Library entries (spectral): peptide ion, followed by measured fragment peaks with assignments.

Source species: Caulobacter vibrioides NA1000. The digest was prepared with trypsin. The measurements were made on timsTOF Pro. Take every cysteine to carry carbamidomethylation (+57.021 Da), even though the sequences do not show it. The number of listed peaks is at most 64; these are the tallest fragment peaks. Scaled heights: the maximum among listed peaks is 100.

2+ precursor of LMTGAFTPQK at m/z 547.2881
> 849.448 100 y8
> 372.224 74 y3
> 748.397 48 y7
> 980.487 29 y9
> 691.379 26 y6
> 620.335 22 y5
> 473.272 14 y4
> 245.131 14 b2
> 962.480 12 y9-18
> 704.347 12 b7-18
> 538.286 11 prec-18(2+)
> 258.147 8 y2-17
> 226.117 8 int. PQ
> 805.444 8
> 217.138 8 a2
> 490.747 7 y9(2+)
> 346.179 7 b3
> 478.231 7
> 435.202 7
> 377.182 6 int. TGAF
> 685.326 6
> 243.113 5
> 859.414 5
> 332.160 5
> 522.846 5
> 359.176 5
> 416.223 5 y8-18(2+)
> 482.737 5
> 644.376 5
> 354.208 5
> 296.199 5
> 798.381 5
> 317.150 4
> 457.229 4
> 972.506 4
> 1057.529 4
> 355.203 4
> 1009.477 4
> 338.185 4
> 461.214 4
> 542.958 4
> 762.353 4
> 615.799 4
> 688.400 4
> 622.350 4
> 831.422 4
> 911.456 4
> 557.271 4
> 415.200 4
> 673.314 4
> 362.209 3
> 431.177 3
> 833.462 3
> 865.401 3
> 240.137 3
> 356.700 3
> 442.204 3
> 306.161 3
> 309.191 3
> 384.209 3
> 385.199 3
> 514.784 3
> 228.105 3
> 285.159 3
Chance of being right: 0.99

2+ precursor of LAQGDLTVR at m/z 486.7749
> 660.368 100 y6
> 788.426 60 y7
> 770.408 43 y7-18
> 859.462 37 y8
> 603.346 30 y5
> 770.402 28
> 375.229 20
> 588.332 17
> 842.446 15
> 498.214 15
> 843.346 11
> 377.196 10
> 643.246 8
> 369.175 8
> 277.085 7
> 370.205 6 b4
> 518.299 5
> 670.350 5
> 872.478 5
> 335.685 5
> 480.205 5
> 283.103 4
> 437.245 4
> 499.298 4
> 369.207 4
> 387.183 4
> 409.170 4
> 543.331 4
> 453.291 4
> 674.354 4
> 728.399 4
> 475.250 4
> 355.119 4
> 371.151 4
> 661.336 4
> 711.420 4
> 590.309 3
> 458.274 3
> 665.414 3
> 771.462 3
> 290.198 3
> 301.158 3
> 824.441 3
> 301.114 3 int. QGD
> 313.189 3 b3
> 325.187 3
> 274.188 3 y2
> 457.156 3
> 473.243 3
> 855.442 3
> 472.296 3
> 514.188 3
> 325.055 3
> 743.327 3
> 629.404 3
> 860.498 3
> 353.146 3
> 391.203 3
> 443.766 3
> 469.207 3
> 551.285 3
> 570.294 3
> 773.398 3
> 225.099 3
Chance of being right: 0.99